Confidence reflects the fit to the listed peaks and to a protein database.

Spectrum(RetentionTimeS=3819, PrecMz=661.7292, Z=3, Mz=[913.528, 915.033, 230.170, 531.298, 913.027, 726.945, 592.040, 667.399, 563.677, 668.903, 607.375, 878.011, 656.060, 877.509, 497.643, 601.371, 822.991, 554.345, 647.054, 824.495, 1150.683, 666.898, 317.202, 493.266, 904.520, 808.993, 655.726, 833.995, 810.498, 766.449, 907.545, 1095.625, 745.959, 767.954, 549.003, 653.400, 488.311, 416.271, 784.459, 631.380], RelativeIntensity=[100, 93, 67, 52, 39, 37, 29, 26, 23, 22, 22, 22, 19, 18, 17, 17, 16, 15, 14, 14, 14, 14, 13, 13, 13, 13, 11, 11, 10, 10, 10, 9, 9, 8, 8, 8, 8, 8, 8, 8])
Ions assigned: 493.266 = y4+, 907.545 = y6+ +GK(tmt), 1095.625 = y8+ +ST, 726.945 = y9++ +K(tmt), 784.459 = y10++ +D, 833.995 = y11++ +V, 317.202 = b1+ +(tmt)-S, 416.271 = b2+ +V, 531.298 = b3+ +D, 745.959 = b8++, 655.726 = prec-H2O+++, 656.060 = prec-NH3+++, 230.170 = cleaved tag
Rank 1: (tmt)-SVDK(tmt)STGK(tmt)PTLY (firm)
Mods: a TMT 6/10/11-plex tag on the N-terminus, a TMT 6/10/11-plex tag on K4 and a TMT 6/10/11-plex tag on K8
Formula: C81[13C]12H154N17[15N]3O26
Matched intensity: 31%
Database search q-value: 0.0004
Specificity: one end was not made by the enzyme
Residues whose order the peaks leave open: S5-T6, G7-K8, P9-Y12

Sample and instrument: The study's record names Canis lupus familiaris and Angiostrongylus vasorum. Experimental condition: material: plasma (citrate); health: healthy; tmt channels: Angiostrongylus vasorum ESP-treated and PBS control, 5 dogs each; extract: post-polymer N-terminal peptides (TAILS). The protease used was trypsin. Instrument used: Orbitrap Fusion Lumos. Fragmentation used: HCD.